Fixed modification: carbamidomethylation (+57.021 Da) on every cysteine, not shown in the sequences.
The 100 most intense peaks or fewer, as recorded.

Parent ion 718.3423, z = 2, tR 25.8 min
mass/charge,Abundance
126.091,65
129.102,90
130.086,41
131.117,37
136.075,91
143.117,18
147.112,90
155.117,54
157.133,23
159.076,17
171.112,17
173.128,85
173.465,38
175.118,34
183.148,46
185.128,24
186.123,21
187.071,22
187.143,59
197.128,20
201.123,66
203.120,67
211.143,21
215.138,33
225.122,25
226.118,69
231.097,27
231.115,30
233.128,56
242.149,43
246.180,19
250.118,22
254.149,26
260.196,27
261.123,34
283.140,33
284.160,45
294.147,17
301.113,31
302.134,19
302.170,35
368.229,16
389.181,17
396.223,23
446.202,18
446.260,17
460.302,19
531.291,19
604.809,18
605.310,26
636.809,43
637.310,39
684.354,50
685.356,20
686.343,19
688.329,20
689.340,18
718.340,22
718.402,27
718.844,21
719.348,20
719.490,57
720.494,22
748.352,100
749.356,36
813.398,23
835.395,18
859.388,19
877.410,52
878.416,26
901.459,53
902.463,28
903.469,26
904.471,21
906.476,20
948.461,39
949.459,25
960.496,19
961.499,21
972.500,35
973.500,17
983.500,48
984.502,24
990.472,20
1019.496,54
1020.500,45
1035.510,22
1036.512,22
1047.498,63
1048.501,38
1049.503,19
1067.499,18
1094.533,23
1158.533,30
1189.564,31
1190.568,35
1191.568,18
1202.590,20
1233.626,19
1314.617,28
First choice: YPQGIEPEEM(ox)VK (firm)
Mods: oxidation on M10
Molecular formula: C63H98N14O22S
Theoretical neutral mass: 1434.6701 Da
Precursor error: -0.0 ppm
Bonds covered: 7 of 11
Labelled peaks: y1-H2O = 129.102, y1-NH3 = 130.086, imm. Y = 136.075, y1 = 147.112, a2 = 233.128, y2 = 246.180, b2 = 261.123, internal PQG = 283.140, b3 = 389.181, internal PQGI = 396.223, b4 = 446.202, y11-CH4SO(2+) = 604.809, y11-CH4SO(2+) M+1 = 605.310, y11(2+) = 636.809, y11(2+) M+1 = 637.310, y6-CH4SO = 684.354, y6-CH4SO M+1 = 685.356, parent-CH4SO(2+) = 686.343, b6 = 688.329, parent(2+) = 718.340, parent(2+) M+1 = 718.844, parent(2+) M+2 = 719.348, y6 = 748.352, y6 M+1 = 749.356, y7-CH4SO = 813.398, y7-H2O = 859.388, y9-CH4SO = 983.500, y9-CH4SO M+1 = 984.502, y8 = 990.472, y9 = 1047.498, y9 M+1 = 1048.501, y9 M+2 = 1049.503, y10-NH3 = 1158.533
Likely interfering peptide: VMTEAPTQELADK/2 at m/z 716.85, with b2 = 231.115, y4 = 446.260, y8 = 901.459, y9 = 972.500, y11 = 1202.590

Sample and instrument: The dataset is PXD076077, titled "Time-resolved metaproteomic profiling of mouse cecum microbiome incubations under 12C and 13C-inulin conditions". The proteins were cleaved with trypsin. Mass spectrometer: Orbitrap Fusion. Fragmentation method: HCD.